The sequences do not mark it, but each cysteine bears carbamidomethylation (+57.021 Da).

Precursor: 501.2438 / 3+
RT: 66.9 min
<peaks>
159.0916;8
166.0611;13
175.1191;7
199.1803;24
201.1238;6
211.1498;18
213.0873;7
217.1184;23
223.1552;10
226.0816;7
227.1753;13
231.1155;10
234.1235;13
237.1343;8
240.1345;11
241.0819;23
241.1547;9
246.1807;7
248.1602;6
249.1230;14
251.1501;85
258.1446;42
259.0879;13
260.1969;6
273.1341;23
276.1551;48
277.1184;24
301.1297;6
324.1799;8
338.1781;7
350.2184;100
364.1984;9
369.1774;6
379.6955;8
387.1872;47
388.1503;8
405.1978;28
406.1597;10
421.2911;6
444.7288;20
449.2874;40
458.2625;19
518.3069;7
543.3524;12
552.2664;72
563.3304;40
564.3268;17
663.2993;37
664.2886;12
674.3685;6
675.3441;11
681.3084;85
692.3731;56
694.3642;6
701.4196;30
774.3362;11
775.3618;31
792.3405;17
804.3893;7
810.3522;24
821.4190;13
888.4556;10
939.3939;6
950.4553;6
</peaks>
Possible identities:
1) LHVVNEEEFEEK [0.99]
Calculated mass: 1500.7096 Da
Precursor mass error: -0.0 ppm
Matched intensity: 66%
Bond coverage: 9 of 11
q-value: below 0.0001
Protein: DNA-directed RNA polymerase subunit beta' (rpoC, O67763)
Neutral mass: 1500.710 Da
What each peak is:
y2	276.16
y3	405.20
y4	552.27
y5	681.31
y6	810.35
y7	939.39
b2	251.15
b3	350.22
b4	449.29
b5	563.33
b6	692.37
b7	821.42
b8	950.46
y2-H2O	258.14
y3-H2O	387.19
y5-H2O	663.30
y5-NH3	664.29
y6-H2O	792.34
b6-H2O	674.37
b6-NH3	675.34
b6-NH3^2	338.18
b7-NH3	804.39
a2	223.16
a4	421.29
int. HV	237.13
int. EF-CO	249.12
int. EF	277.12
int. EEF-H2O	388.15
int. EEF	406.16

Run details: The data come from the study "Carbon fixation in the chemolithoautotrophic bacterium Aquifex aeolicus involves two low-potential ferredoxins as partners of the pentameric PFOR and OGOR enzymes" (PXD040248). Derived from Aquifex aeolicus. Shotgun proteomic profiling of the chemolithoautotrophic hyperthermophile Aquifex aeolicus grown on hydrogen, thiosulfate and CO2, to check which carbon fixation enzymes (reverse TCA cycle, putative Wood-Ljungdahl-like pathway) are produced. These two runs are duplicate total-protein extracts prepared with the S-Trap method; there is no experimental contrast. Sample details: strain: VF5; material: cells; medium: SME mineral medium with thiosulfate under H2/CO2; time: late exponential phase; extract: total protein extract (5% SDS), S-Trap digestion. Cleaved with trypsin. Run on Q Exactive, fragmented with HCD.